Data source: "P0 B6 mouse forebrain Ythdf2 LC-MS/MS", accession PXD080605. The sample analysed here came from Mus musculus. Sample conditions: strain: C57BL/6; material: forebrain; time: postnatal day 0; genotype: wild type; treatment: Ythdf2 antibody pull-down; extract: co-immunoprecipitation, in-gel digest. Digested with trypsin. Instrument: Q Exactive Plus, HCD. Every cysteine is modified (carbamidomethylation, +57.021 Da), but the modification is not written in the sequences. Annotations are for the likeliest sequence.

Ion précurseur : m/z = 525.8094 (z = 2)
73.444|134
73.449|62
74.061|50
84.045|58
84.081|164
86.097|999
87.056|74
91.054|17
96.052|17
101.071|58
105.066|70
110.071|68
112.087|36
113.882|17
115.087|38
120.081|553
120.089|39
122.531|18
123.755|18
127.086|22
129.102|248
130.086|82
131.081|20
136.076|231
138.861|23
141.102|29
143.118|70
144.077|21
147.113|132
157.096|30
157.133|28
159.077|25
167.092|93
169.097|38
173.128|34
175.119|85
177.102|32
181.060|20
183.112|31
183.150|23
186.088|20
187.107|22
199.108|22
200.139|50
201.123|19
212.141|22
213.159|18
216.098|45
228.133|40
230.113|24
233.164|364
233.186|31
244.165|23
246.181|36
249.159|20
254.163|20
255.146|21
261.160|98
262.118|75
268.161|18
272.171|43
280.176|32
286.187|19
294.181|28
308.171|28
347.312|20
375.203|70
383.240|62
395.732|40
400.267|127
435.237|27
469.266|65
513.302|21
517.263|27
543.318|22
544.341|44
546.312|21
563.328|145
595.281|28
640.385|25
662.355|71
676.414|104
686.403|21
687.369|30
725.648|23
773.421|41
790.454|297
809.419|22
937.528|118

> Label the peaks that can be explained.
84.081 -> Imm-K-NH3, 86.097 -> Imm-L/I, 87.056 -> Imm-N, 112.087 -> Imm-R-NH3, 120.081 -> Imm-F, 129.102 -> y1-H2O, 130.086 -> y1-NH3, 136.076 -> Imm-Y, 147.113 -> y1, 200.139 -> int NL-CO, 228.133 -> int NL, 233.164 -> a2, 254.163 -> int PR, 261.160 -> b2, 262.118 -> int FN, 286.187 -> y2-NH3, 375.203 -> b3, 383.240 -> y3-NH3, 395.732 -> y6++, 400.267 -> y3, 469.266 -> y7++, 563.328 -> y4, 676.414 -> y5, 790.454 -> y6, 937.528 -> y7

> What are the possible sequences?
IFNLYPRK (confidence 0.99)

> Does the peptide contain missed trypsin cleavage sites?
n = 1; after R7.

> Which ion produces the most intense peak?
m/z: 86.097 | Ion: Imm-L/I | Description: the immonium ion of leucine or isoleucine

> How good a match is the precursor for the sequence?
Calc. m/z 525.8084, error +1.9 ppm.

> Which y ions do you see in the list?
y1, y3, y4, y5, y6 and y7.